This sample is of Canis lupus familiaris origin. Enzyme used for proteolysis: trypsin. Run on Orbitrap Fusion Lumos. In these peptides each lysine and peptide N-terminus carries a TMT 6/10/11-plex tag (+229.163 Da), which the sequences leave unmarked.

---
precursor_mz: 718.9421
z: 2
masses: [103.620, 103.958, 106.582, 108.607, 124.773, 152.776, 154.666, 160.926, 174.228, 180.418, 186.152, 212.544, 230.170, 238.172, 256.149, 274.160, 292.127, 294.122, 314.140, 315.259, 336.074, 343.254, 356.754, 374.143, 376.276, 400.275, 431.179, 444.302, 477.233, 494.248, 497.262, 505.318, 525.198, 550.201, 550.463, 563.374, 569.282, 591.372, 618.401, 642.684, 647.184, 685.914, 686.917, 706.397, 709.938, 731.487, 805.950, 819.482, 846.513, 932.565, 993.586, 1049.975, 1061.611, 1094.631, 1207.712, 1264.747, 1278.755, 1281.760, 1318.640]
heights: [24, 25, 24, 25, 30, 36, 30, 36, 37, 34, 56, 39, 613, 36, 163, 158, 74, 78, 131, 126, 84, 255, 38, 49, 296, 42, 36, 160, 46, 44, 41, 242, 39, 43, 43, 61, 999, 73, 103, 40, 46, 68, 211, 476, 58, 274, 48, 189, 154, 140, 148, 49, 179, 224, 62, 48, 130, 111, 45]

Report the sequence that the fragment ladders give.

The precursor at m/z 718.9421, charge 2+, has a neutral mass of 1435.870 Da.

Here is the y series, read from the C-terminus and starting from water plus a proton (19.018):
y1 376.276: +357.258 = K(+229.16)
y2 505.318: +129.042 = E
y3 618.401: +113.083 = L/I
y4 731.487: +113.086 = L/I
y5 846.513: +115.026 = D
y6 993.586: +147.073 = F
y7 1094.631: +101.045 = T
Subtract the last y ion from the whole peptide (MH+): 342.25 = L/I with the terminal +229.16

From a start of one proton (1.007), the b ions read from the N-terminal end:
b1 343.254: +342.247 = L/I with the terminal +229.16
b2 444.302: +101.048 = T
b3 591.372: +147.070 = F
b4 706.397: +115.025 = D
b5 819.482: +113.085 = L/I
b6 932.565: +113.083 = L/I
b7 1061.611: +129.046 = E
The whole peptide (MH+ - H2O) lies 357.26 above the last b ion, matching K(+229.16)

The peptide comes out as LTFDLIEK, calculated mass 1435.869 Da. Telling L from I takes more than these masses.

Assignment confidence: 99%
Matched peaks: 230.170: intact tag; 706.397: b4; 376.276: y1; 731.487: y4; 343.254: b1; 505.318: y2; 1094.631: y7; 819.482: b5; 1061.611: b7; 444.302: b2; 846.513: y5; 993.586: y6; 932.565: b6; 315.259: a1; 618.401: y3; 591.372: b3; 563.374: a3; 709.938: prec-H2O 2+; 477.233: int TFDL